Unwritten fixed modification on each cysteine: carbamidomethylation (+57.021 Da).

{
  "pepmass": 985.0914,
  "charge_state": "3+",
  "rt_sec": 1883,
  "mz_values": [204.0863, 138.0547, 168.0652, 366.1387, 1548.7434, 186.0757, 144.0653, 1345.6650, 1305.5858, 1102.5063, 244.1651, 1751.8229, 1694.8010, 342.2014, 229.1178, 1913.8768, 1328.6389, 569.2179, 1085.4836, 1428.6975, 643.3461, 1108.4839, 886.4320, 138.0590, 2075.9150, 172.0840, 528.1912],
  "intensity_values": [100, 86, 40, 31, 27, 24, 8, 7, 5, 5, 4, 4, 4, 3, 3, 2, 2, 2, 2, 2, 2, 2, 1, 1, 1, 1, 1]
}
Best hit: VELVAMN[Glycan:HexNAc4Hex4Fuc1]ETDPK via the M+1 peak, 90%
Modifications: an N-glycan of composition HexNAc4Hex4Fuc1 on N7 | Elemental formula: C119H198N18O65S | Theoretical neutral mass: 2951.2462 Da | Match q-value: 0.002 | Protein match: Glutamate receptor ionotropic, NMDA 2B (Grin2b, Q01097) | Location: 68-79 | Observed mass: 2952.252 Da (M+1 peak)
Marked peaks:
138.0547,HexNAc fragment
144.0653,HexNAc fragment
168.0652,HexNAc-2H2O
186.0757,HexNAc-H2O
204.0863,HexNAc
229.1178,b2+
244.1651,y2+
342.2014,b3+
366.1387,HexHexNAc
528.1912,Hex2HexNAc
643.3461,b6+
886.4320,b8+
1085.4836,b10-NH3+
1102.5063,b10+
1345.6650,Y0+
1548.7434,Y1+
1694.8010,Y1+Fuc+
1751.8229,Y2+
1913.8768,Y3+
2075.9150,Y4+

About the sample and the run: Organism of origin: Mus musculus. Recorded for this sample: genotype: PSD95-GFP knock-in, Cre in CaMKII excitatory neurons; neuron type: excitatory; extract: GFP nanobody pull-down of PSD95 complexes. Proteolysis: trypsin. For these measurements the instrument was LTQ and fragmentation was done by HCD.